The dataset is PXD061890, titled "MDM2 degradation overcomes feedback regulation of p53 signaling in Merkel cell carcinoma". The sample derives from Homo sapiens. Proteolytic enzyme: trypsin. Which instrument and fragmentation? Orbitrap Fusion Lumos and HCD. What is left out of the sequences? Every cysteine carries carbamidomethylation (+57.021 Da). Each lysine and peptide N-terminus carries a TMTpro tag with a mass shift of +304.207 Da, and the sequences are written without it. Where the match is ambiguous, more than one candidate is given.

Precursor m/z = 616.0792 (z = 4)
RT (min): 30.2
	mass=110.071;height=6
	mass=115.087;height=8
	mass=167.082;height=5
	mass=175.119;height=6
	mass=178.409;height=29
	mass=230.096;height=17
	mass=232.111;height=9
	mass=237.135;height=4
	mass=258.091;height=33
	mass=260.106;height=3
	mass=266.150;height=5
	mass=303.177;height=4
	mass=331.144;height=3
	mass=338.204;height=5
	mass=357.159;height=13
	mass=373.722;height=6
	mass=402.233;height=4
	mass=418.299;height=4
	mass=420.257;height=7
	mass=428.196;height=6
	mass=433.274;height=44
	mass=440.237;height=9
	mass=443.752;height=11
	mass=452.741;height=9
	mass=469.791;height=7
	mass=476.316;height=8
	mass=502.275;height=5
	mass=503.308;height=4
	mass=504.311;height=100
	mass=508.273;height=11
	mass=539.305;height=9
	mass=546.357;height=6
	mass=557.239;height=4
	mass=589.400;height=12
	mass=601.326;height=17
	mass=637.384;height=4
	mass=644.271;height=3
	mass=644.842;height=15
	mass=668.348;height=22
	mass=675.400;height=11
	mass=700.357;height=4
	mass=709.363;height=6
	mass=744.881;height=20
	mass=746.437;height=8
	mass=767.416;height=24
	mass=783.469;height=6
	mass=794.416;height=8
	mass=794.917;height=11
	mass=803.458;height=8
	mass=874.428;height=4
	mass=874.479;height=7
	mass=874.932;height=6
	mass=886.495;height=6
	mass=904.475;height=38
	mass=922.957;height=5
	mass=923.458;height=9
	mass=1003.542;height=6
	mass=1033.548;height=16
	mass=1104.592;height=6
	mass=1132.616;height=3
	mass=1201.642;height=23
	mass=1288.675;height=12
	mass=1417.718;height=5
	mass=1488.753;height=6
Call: QALPCVAESPTVHVEVHQR (0.99)
Modifications: only the fixed ones; Formula: C100[13C]7H174N30[15N]2O32S; Calculated mass: 2460.2868 Da; Precursor mass error: +0.4 ppm; Matched intensity: 76%; Bond coverage: 18 of 18; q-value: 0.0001; Protein: Pachytene checkpoint protein 2 homolog (TRIP13, Q15645); Position in protein: 10-28; Species: Homo sapiens; Observed mass: 2460.288 Da
Fragment matches:
- 110.07: imm. H
- 175.12: y1
- 230.10: PC-CO internal
- 232.11: CV-CO internal
- 237.14: VH internal
- 258.09: PC internal
- 260.11: CV internal
- 303.18: y2
- 331.14: CVA internal
- 357.16: PCV internal
- 428.20: PCVA internal
- 433.27: b1
- 440.24: y3
- 452.74: y7(2+)
- 476.32: a2
- 502.28: y8(2+)
- 504.31: b2
- 539.31: y4
- 557.24: PCVAE internal
- 589.40: a3
- 601.33: y10(2+)
- 644.27: PCVAES internal
- 644.84: y11(2+)
- 668.35: y5
- 700.36: y12-H2O(2+)
- 709.36: y12(2+)
- 744.88: y13(2+)
- 767.42: y6
- 794.42: y14(2+)
- 794.92: y14(2+) iso1
- 874.43: y15(2+)
- 874.48: b5
- 874.93: y15(2+) iso1
- 904.48: y7
- 922.96: y16(2+)
- 923.46: y16(2+) iso1
- 1003.54: y8
- 1104.59: y9
- 1201.64: y10
- 1288.68: y11
- 1417.72: y12
- 1488.75: y13